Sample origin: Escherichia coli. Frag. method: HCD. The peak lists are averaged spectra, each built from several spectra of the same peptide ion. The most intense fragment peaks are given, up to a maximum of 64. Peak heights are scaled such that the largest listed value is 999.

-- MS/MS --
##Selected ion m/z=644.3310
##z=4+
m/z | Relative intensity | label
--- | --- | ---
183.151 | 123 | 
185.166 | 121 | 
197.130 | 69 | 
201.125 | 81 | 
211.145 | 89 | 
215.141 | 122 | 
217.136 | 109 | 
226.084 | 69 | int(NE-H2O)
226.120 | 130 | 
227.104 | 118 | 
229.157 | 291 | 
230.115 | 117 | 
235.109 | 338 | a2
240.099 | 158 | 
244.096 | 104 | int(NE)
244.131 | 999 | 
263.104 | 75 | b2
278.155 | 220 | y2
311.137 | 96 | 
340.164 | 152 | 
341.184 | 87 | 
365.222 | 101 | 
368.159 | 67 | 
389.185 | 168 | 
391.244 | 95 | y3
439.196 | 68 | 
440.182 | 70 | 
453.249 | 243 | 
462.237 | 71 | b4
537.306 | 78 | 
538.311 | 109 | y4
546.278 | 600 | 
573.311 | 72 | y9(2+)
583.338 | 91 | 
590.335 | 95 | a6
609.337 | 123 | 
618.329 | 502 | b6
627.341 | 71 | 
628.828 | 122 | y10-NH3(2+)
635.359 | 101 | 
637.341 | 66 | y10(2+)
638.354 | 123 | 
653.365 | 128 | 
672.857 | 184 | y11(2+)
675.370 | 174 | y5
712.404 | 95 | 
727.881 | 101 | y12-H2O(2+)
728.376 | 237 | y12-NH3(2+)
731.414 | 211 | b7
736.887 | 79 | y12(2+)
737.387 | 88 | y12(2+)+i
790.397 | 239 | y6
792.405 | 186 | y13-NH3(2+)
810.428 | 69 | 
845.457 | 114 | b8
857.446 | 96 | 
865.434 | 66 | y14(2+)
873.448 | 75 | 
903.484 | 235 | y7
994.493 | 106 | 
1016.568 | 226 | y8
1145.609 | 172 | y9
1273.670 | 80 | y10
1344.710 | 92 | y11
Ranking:
1) DFKAGVLNEQQAQELIDHFIMK, 99%
Molecular formula: C115H180N30O35S
Calculated monoisotopic mass: 2573.2948 Da
Backbone bonds with an ion: 16 of 21
Species: Escherichia coli
Order not shown by the fragments: D1-F2, K3-A4, G5-V6, E9-Q10, M21-K22